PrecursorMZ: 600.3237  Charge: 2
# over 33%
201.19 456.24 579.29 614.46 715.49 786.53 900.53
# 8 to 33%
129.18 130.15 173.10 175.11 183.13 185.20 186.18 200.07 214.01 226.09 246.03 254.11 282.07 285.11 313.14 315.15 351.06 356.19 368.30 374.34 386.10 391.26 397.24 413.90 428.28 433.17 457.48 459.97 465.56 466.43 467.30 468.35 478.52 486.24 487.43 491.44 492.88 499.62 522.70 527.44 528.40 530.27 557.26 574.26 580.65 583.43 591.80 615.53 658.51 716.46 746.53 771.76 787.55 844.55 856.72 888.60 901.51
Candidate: EAVNATSAPLAR [99%]
Calculated monoisotopic mass: 1198.6306 Da | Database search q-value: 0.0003 | Neutral mass: 1198.633 Da
Fragment matches: 175.11 -> y1; 456.24 -> y4; 527.44 -> y5; 614.46 -> y6; 715.49 -> y7; 786.53 -> y8; 900.53 -> y9; 201.19 -> b2; 183.13 -> b2-H2O; 397.24 -> b4-NH3; 467.30 -> b5-H2O; 173.10 -> a2; 615.53 -> y6 M+1; 716.46 -> y7 M+1; 787.55 -> y8 M+1; 901.51 -> y9 M+1

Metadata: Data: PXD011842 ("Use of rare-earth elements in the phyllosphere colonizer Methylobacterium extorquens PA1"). Species of origin: Methylorubrum extorquens PA1. The sample: strain: PA1; material: bacterial cells. Digestion: trypsin. MS instrument: Orbitrap Fusion | fragmentation: HCD. Fragment masses are of low resolution, good to about 0.5 m/z.